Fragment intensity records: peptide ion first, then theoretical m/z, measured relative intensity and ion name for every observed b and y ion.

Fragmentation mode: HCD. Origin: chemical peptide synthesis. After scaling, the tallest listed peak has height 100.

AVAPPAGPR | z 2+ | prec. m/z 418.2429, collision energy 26
picco 171.113: 30 b2
picco 242.150: 10 b3
picco 249.145: 7 y5++
picco 297.672: 100 y6++
picco 329.193: 1 y3
picco 333.190: 17 y7++
picco 400.230: 2 y4
picco 497.283: 36 y5
picco 594.336: 43 y6
picco 665.373: 37 y7

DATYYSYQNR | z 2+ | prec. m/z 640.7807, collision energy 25
picco 175.119: 2 y1
picco 187.071: 17 b2
picco 288.119: 35 b3
picco 289.162: 6 y2
picco 415.693: 4 y6++
picco 417.220: 9 y3
picco 451.182: 8 b4
picco 497.225: 6 y7++
picco 547.749: 8 y8++
picco 580.284: 18 y4
picco 614.246: 5 b5
picco 667.316: 70 y5
picco 701.278: 2 b6
picco 830.379: 100 y6
picco 993.442: 35 y7
picco 1094.490: 8 y8

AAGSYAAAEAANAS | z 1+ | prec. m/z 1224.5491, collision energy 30
picco 143.081: 13 b2
picco 200.103: 9 b3
picco 287.135: 14 b4
picco 291.130: 15 y3
picco 450.198: 65 b5
picco 521.235: 83 b6
picco 592.273: 100 b7
picco 663.310: 55 b8
picco 792.352: 79 b9
picco 863.389: 76 b10
picco 934.427: 26 b11
picco 1048.469: 11 b12
picco 1119.506: 34 b13

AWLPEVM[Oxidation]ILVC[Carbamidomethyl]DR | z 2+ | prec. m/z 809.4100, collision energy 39
picco 175.119: 47 y1
picco 258.124: 100 b2
picco 290.146: 8 y2
picco 450.177: 16 y3
picco 549.245: 25 y4
picco 624.310: 5 y10++
picco 662.329: 36 y5
picco 775.413: 35 y6
picco 922.448: 11 y7
picco 1021.517: 8 y8
picco 1150.559: 5 y9
picco 1247.612: 12 y10

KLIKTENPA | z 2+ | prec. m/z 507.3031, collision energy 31
picco 187.108: 100 y2
picco 242.186: 9 b2
picco 301.151: 3 y3
picco 355.270: 8 b3
picco 414.253: 4 b7++
picco 462.779: 4 b8++
picco 483.365: 5 b4
picco 659.336: 7 y6
picco 713.456: 7 b6
picco 772.420: 17 y7
picco 827.499: 31 b7
picco 885.504: 9 y8

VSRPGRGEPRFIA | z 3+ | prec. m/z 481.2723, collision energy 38
picco 187.108: 9 b2
picco 203.139: 7 y2
picco 327.196: 19 b6++
picco 343.209: 22 b3
picco 350.207: 2 y3
picco 355.706: 6 b7++
picco 420.228: 100 b8++
picco 468.754: 7 b9++
picco 473.267: 4 y8++
picco 501.778: 4 y9++
picco 546.805: 4 b10++
picco 550.304: 74 y10++
picco 603.361: 93 y5
picco 620.339: 19 b11++
picco 671.871: 4 y12++
picco 732.404: 2 y6
picco 789.425: 17 y7